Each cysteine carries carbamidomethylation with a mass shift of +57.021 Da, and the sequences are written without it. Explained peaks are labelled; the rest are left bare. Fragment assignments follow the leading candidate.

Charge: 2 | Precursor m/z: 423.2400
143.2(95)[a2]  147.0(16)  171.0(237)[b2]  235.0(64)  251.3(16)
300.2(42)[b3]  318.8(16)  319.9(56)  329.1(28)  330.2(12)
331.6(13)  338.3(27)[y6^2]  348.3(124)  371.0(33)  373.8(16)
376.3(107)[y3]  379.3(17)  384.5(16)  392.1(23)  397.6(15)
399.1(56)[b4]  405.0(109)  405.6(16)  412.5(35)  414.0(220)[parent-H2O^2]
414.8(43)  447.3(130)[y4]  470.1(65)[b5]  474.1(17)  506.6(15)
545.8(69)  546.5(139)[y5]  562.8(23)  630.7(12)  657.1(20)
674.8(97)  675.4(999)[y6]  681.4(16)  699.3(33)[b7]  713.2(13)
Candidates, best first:
1) AVEVATQK, probability 99%
Modified residues: none | Share of listed intensity explained: 69% | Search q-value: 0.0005 | From protein: Eukaryotic translation initiation factor 3 subunit G (Os02g0788400, A3AC46) | Residues: 2-9 | Taxon: Oryza sativa | Neutral mass: 844.465 Da

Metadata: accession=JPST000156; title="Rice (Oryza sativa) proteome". Sample source (organism): Oryza sativa. Sample details: material: undifferentiated cultured cells; extract: tryptic digest; fraction: SCX fraction 1. Digestion of the proteins employed trypsin. Recorded on LTQ Orbitrap. Expect fragment mass errors of up to 0.5 m/z.